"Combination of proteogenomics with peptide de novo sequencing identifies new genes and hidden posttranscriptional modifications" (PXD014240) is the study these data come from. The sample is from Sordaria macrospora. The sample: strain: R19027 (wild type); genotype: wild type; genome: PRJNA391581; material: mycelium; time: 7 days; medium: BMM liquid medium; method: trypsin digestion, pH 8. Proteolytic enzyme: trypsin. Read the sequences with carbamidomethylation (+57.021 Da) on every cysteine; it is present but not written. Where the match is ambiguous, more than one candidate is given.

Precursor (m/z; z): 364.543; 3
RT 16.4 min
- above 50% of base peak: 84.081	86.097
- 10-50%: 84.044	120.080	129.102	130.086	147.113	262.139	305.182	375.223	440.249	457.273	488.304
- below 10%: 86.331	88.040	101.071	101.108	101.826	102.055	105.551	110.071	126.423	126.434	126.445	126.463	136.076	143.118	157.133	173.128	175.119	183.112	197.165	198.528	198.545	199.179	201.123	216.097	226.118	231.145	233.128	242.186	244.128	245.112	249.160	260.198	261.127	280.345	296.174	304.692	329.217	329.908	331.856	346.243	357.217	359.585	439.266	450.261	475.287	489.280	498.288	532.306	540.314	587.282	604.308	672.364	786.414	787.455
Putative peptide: KLSQM[Oxidation]ILDK [99%]
PTMs: oxidation on M5
Molecular formula: C47H86N12O15S
Monoisotopic mass: 1090.6056 Da
Bond coverage: 7 of 8
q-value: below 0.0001
Protein: PCI domain-containing protein (SMACR_02340, A0A8S8ZYV4)
Organism: Sordaria macrospora
Neutral mass: 1090.607 Da
Residues whose order the peaks leave open: K1-L2
What each peak is: 84.044 Q-NH3 immonium | 84.081 K-NH3 immonium | 86.097 L/I immonium | 88.040 D immonium | 101.071 Q immonium | 101.108 a1 | 129.102 y1-H2O | 130.086 y1-NH3 | 147.113 y1 | 173.128 LS-CO internal | 183.112 LS-H2O internal | 201.123 LS internal | 216.097 SQ internal | 242.186 b2 | 244.128 y2-H2O | 245.112 y2-NH3 | 261.127 M[Oxidation]I internal | 262.139 y2 | 329.217 b3 | 357.217 y3-H2O | 375.223 y3 | 439.266 b4-H2O | 440.249 b4-NH3 | 457.273 b4 | 488.304 y4 | 540.314 b5-CH4SO | 587.282 b5-NH3 | 604.308 b5